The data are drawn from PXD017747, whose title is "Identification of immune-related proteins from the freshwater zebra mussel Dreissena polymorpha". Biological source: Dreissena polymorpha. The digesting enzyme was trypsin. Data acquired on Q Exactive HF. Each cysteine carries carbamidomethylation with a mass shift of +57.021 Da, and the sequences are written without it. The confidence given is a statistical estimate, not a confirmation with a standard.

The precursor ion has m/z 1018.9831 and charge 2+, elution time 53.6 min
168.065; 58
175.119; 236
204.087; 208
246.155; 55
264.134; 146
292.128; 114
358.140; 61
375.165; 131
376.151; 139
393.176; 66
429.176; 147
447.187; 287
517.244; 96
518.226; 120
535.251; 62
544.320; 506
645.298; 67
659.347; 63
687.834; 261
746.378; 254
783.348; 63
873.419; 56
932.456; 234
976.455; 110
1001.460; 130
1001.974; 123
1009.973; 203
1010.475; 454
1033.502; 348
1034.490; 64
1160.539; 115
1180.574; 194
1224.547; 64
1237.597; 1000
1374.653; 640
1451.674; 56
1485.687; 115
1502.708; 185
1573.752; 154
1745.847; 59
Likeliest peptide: QYTAAQHGFTWSDNAIAR (confidence 99%)
Explained intensity: 85%
Protein: Choice-of-anchor I domain-containing protein (DPMN_115196, A0A9D4KM07)
Location: 340-357
Residues the ladder does not order: Q1-Y2, N14-I16
Fragment matches:
* 175.119 = y1
* 246.155 = y2
* 264.134 = a2
* 292.128 = b2
* 375.165 = b3-H2O
* 376.151 = b3-NH3
* 393.176 = b3
* 447.187 = b4-NH3
* 517.244 = b5-H2O
* 518.226 = b5-NH3
* 535.251 = b5
* 544.320 = y5
* 645.298 = b6-H2O
* 659.347 = y6
* 687.834 = y12²⁺
* 746.378 = y7
* 783.348 = b7-NH3
* 873.419 = y16²⁺
* 932.456 = y8
* 1009.973 = p-H2O²⁺
* 1010.475 = p-NH3²⁺
* 1033.502 = y9
* 1180.574 = y10
* 1237.597 = y11
* 1374.653 = y12
* 1485.687 = y13-NH3
* 1502.708 = y13
* 1573.752 = y14
* 1745.847 = y16